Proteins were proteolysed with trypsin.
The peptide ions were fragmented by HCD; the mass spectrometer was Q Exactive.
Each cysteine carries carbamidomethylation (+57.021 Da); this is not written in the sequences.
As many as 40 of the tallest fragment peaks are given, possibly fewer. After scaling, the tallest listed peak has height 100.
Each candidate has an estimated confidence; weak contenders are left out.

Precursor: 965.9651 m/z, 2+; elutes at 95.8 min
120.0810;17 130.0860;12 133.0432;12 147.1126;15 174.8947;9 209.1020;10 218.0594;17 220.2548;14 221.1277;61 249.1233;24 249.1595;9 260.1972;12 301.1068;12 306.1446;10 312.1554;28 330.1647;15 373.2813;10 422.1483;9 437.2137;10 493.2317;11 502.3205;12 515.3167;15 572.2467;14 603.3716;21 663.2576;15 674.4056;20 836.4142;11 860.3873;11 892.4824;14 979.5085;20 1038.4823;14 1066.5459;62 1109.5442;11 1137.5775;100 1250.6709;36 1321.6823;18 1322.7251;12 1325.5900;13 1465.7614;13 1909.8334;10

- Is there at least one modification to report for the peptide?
  The answer is no.

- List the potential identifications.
  * TFGCGSAIASSSMATEIIK 0.99

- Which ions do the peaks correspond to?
  - 120.0810: F immonium
- 130.0860: y1-NH3
- 133.0432: C(cam) immonium
- 147.1126: y1
- 218.0594: internal GC
- 221.1277: a2
- 249.1233: b2
- 260.1972: y2
- 306.1446: b3
- 373.2813: y3
- 422.1483: internal FGCG
- 502.3205: y4
- 603.3716: y5
- 663.2576: b7-H2O
- 674.4056: y6
- 892.4824: y8
- 979.5085: y9
- 1066.5459: y10
- 1137.5775: y11
- 1250.6709: y12
- 1465.7614: y15

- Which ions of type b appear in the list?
  b2 and b3.

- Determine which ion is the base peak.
  m/z 1137.5775 is assigned as y11, that is, the last 11 residues (ASSSMATEIIK), charge 1+.

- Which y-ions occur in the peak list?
  y1, y2, y3, y4, y5, y6, y8, y9, y10, y11, y12 and y15.

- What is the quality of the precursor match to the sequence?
  Referenced to the computed m/z of 965.9661, the error is -1.0 ppm.